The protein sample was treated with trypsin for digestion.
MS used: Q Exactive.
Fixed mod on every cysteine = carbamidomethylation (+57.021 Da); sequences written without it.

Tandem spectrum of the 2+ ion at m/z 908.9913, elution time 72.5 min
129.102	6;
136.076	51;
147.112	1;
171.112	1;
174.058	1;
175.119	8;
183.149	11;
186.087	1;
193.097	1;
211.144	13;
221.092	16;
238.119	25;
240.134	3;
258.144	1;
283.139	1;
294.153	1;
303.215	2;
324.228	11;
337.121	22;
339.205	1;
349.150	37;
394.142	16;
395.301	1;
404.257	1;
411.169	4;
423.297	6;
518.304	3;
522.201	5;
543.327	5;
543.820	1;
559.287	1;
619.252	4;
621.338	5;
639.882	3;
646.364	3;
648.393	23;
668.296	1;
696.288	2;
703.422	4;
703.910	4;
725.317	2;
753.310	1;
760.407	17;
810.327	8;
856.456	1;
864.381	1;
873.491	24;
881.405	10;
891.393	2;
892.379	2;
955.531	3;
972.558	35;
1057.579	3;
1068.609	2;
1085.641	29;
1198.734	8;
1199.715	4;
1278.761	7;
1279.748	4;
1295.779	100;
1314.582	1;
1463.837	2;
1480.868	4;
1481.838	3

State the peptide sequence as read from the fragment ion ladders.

Precursor at m/z 908.9913 and 2+, hence neutral mass 1815.968 Da.

From the C-terminus, the y series, with water plus one proton (19.018) as its origin:
y1 175.119: +156.101 = R
y2 303.215: +128.096 = K
y3 404.257: +101.042 = T
y4 518.304: +114.047 = N
y5 646.364: +128.060 = Q
y6 760.407: +114.043 = N
y7 873.491: +113.084 = L/I
y8 972.558: +99.067 = V
y9 1085.641: +113.083 = L/I
y10 1198.734: +113.093 = L/I
y11 1295.779: +97.045 = P
y13 1480.868: +185.089 = a gap consistent with A + N, or G + Q
Last y -> MH+ (whole peptide): 336.11 = an unresolved gap

The b series is read from the N-terminus and starts from a proton (1.007):
b1 174.058: +173.051 = M with the terminal +42.01
b2 337.121: +163.063 = Y
b3 394.142: +57.021 = G
b4 522.201: +128.059 = Q
b5 619.252: +97.051 = P
b? 1057.579: +438.327 = an unresolved gap

The matched peptide is (ac)-MYGQPIIVLNQNTKR, calculated mass 1815.967 Da. The steps do not tell L from I, so the letters chosen there are not shown by the ladders.

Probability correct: 0.99
Explained peaks:
136.076	immonium Y
174.058	b1
175.119	y1
183.149	internal PI-CO
186.087	internal GQ
193.097	internal YG-CO
211.144	internal PI
221.092	internal YG
283.139	internal GQP
303.215	y2
324.228	internal PII
337.121	b2
339.205	internal QPI
349.150	internal YGQ
394.142	b3
404.257	y3
423.297	internal PIIV
518.304	y4
522.201	b4
543.327	y9^2
619.252	b5
639.882	y11-NH3^2
646.364	y5
648.393	y11^2
703.422	y12-H2O^2
703.910	y12-NH3^2
760.407	y6
856.456	y7-NH3
873.491	y7
955.531	y8-NH3
972.558	y8
1057.579	b9
1068.609	y9-NH3
1085.641	y9
1198.734	y10
1278.761	y11-NH3
1295.779	y11
1463.837	y13-NH3
1480.868	y13